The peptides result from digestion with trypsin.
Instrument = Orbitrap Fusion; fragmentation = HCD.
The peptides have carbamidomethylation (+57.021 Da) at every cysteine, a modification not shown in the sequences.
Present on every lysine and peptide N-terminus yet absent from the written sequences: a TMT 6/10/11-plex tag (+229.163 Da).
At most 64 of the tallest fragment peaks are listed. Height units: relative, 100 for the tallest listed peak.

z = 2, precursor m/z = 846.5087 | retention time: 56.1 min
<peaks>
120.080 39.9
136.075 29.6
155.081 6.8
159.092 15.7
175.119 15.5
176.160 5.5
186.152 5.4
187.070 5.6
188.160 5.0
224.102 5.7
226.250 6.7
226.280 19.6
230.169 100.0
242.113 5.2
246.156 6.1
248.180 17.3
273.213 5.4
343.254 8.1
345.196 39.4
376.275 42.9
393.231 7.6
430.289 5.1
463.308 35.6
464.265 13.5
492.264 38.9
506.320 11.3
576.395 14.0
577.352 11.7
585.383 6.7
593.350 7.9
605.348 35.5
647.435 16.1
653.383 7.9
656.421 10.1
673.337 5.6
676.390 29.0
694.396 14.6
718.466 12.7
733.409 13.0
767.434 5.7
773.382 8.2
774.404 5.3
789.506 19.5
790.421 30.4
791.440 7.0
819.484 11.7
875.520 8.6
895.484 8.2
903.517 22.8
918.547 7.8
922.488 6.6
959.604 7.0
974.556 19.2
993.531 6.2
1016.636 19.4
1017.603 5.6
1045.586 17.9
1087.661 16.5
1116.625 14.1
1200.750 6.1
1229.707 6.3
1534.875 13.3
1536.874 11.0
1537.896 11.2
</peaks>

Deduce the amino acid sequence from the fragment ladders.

The neutral mass is 1691.003 Da for the 2+ precursor at m/z 846.5087.

y ladder, read from the C-terminal end, beginning with water plus a proton (19.018):
y1 376.275: +357.257 = K(+229.16)
y2 463.308: +87.033 = S
y3 576.395: +113.087 = L/I
y4 647.435: +71.040 = A
y5 718.466: +71.031 = A
y6 789.506: +71.040 = A
y8 959.604: +170.098 = possibly A + V, or G + L/I
y9 1016.636: +57.032 = G
y10 1087.661: +71.025 = A
y11 1200.750: +113.089 = L/I
The last y ion falls 491.26 short of MH+, which corresponds to possibly D + F, or M + M, after taking off the terminal +229.16

Reading the b ions from the N-terminus, with a proton (1.007) as the start:
b1 345.196: +344.189 = D with the terminal +229.16
b2 492.264: +147.068 = F
b3 605.348: +113.084 = L/I
b4 676.390: +71.042 = A
b5 733.409: +57.019 = G
b6 790.421: +57.012 = G
b7 903.517: +113.096 = L/I
b8 974.556: +71.039 = A
b9 1045.586: +71.030 = A
b10 1116.625: +71.039 = A
b11 1229.707: +113.082 = L/I
Delta mass, final b ion to full peptide (MH+ minus water): 444.29 = possibly K(+229.16) + S

The spectrum matches DFLAGGIAAAISK, whose calculated mass is 1691.002 Da. Telling L from I takes more than these masses.

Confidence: 99%
Ion assignments: 230.169 (cleaved tag), 376.275 (y(1)), 120.080 (imm. F), 345.196 (b(1)), 492.264 (b(2)), 463.308 (y(2)), 605.348 (b(3)), 790.421 (b(6)), 676.390 (b(4)), 903.517 (b(7)), 789.506 (y(6)), 1016.636 (y(9)), 974.556 (b(8)), 1045.586 (b(9)), 1087.661 (y(10)), 647.435 (y(4)), 1116.625 (b(10)), 576.395 (y(3)), 464.265 (a(2)), 733.409 (b(5)), 718.466 (y(5)), 577.352 (a(3)), 875.520 (a(7)), 959.604 (y(8)), 1229.707 (b(11)), 1200.750 (y(11))